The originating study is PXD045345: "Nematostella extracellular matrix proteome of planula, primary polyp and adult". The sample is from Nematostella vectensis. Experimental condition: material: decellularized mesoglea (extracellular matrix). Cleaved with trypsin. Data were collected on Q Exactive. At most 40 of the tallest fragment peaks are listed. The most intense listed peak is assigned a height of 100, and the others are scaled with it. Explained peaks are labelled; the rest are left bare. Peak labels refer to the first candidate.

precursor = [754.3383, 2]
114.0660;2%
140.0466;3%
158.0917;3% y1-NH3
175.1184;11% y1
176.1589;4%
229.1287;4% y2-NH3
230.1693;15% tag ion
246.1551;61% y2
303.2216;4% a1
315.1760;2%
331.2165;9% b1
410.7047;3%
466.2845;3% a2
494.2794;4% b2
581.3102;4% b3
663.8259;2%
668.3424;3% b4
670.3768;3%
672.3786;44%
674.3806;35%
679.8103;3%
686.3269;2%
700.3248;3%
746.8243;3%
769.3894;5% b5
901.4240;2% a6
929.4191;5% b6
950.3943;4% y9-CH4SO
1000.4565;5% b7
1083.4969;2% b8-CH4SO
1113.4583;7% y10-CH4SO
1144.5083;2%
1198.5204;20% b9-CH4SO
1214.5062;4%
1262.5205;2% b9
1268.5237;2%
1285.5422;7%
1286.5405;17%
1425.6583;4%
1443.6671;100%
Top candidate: [TMT6plex]-TYSSTC[Carbamidomethyl]AM[Oxidation]DAR
P(correct): 0.99
Modified residues: a TMT 6/10/11-plex tag on the N-terminus, carbamidomethylation on C6 and oxidation on M8 | Theoretical neutral mass: 1506.6646 Da | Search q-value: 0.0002 | Observed mass: 1506.662 Da